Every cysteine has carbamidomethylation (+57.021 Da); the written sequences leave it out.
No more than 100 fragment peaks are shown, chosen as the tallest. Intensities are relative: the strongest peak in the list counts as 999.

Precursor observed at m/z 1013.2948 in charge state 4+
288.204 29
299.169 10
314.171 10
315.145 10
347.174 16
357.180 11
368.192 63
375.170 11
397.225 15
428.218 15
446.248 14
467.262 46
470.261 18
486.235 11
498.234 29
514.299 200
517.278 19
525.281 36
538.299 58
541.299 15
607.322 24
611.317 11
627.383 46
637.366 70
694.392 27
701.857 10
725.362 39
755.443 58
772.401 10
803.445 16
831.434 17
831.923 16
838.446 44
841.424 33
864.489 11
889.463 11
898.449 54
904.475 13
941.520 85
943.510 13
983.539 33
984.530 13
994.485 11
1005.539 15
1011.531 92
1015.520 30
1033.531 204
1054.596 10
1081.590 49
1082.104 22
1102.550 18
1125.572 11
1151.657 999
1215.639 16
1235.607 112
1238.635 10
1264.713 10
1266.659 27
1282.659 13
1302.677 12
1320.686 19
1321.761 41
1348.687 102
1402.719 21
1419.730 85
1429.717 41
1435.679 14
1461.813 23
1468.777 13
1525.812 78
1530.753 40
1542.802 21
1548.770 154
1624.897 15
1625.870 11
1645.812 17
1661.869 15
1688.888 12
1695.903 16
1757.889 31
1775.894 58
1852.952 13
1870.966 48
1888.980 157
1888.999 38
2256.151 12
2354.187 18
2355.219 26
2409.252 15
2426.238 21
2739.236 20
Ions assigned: y2 +IR = 288.20, y4 +PE = 514.30, y5 +I = 627.38, y6 +Q = 755.44, y7 +W = 941.52, y8 +L = 1054.60, y9 +P = 1151.66, y11 +GI = 1321.76, y12 +M(+15.99) = 1468.78, y13 +G = 1525.81, y14 +V = 1624.90, y15 +A = 1695.90, y20^2+ = 1081.59, b4 = 470.26, b5 +H = 607.32, b7 +PV = 803.45, b8 +T = 904.48, b9 +E = 1033.53, b9^2+ = 517.28, b10 +W(+15.99) = 1235.61, b11 +I = 1348.69, b12 +A = 1419.73, b13 +E = 1548.77, b14 +I = 1661.87, b14^2+ = 831.43, b15 +N = 1775.89, b16 +L = 1888.98, b20 = 2256.15, b21 +V = 2355.22, b22 +A = 2426.24, y13-CH4SO = 1461.81, b9-H2O = 1015.52, b12-NH3 = 1402.72, b12-NH3^2+ = 701.86, b13-H2O = 1530.75, b15-H2O = 1757.89, b16-H2O = 1870.97, b17-H2O^2+ = 984.53, b22-NH3 = 2409.25, b24-H2O^2+ = 1282.66, a9 = 1005.54, int AQV = 299.17, int IAE = 314.17, int WQ = 315.15, int QVE = 357.18, int PAAQ = 368.19, int AVGM(+15.99) = 375.17, int PLW = 397.23, int PAAQV = 467.26, int PLWQ = 525.28, int PAAQVA = 538.30
Assignment: LQVEHPVTEW(+15.99)IAEINLPAAQVAVGM(+15.99)GIPLWQIPEIR, 45%; LQVEHPVTEW(+15.99)IAEINLPAAQVAVGM(+15.99)GIPLWQIPELR, 45%
Leucine and isoleucine cannot be told apart here.

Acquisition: Origin (species): Arabidopsis thaliana. Sample conditions: strain: Col-0; material: root; treatment: biotin 150 µM, 1 h; extract: streptavidin pull-down of biotinylated proteins. Digestion protease: trypsin. Measured on Q Exactive HF. Charge deconvolution was applied to those fragments whose charge was readable.